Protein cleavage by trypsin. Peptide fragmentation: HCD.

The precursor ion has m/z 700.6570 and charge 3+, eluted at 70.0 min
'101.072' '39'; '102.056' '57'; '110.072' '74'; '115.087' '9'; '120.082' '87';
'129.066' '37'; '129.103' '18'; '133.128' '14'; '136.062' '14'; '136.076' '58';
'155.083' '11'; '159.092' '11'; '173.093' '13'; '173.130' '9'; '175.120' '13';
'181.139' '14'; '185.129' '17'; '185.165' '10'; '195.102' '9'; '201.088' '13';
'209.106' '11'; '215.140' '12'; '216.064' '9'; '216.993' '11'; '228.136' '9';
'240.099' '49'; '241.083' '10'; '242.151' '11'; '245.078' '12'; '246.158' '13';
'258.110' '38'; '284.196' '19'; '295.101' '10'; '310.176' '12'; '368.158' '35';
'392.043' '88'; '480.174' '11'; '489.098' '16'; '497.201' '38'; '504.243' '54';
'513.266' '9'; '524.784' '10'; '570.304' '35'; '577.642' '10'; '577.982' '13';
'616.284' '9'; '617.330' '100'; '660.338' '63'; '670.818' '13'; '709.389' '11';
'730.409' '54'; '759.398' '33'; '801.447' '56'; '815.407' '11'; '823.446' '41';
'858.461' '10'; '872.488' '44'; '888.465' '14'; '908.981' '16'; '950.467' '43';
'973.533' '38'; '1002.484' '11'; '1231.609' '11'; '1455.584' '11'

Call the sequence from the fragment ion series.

The uncharged mass of the precursor at m/z 700.6570 (3+) is 2098.949 Da.

Start at 19.018 (water plus a proton) and follow the y series from the C-terminus:
y1 175.120: +156.102 = R
y2 246.158: +71.038 = A
y4 504.243: +258.085 = tentatively E + E
y5 617.330: +113.087 = L/I
y6 730.409: +113.079 = L/I
y7 801.447: +71.038 = A
y8 872.488: +71.041 = A
y9 973.533: +101.045 = T
MH+ minus the last y ion: 1126.42 = an unassigned stretch

Starting from a proton (1.007), the b series reads from the N-terminus:
b 240.099: +239.092 = an unassigned stretch
b 368.158: +128.059 = Q
b 497.201: +129.043 = E

b 497.201 plus y 973.533 differs from the neutral mass plus two protons by 630.23 = an unassigned stretch

What the steps support is <239.092>QE<630.23>TAALL<258.085>AR; they leave the rest open. Any L could be I.

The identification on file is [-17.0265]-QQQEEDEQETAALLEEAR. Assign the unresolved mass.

[-17.0265]-QQ weighs 239.091, for the gap of 239.092.
EDEQE weighs 630.213, for the gap of 630.23.
EE weighs 258.085, for the gap of 258.085.
Calculated mass 2098.929 Da; observed 2098.949 Da.

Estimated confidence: 0.99
Peak labels:
101.072: immonium Q
102.056: immonium E
175.120: y1
240.099: b2
246.158: y2
368.158: b3
480.174: b4-17
497.201: b4
504.243: y4
617.330: y5
730.409: y6
801.447: y7
872.488: y8
973.533: y9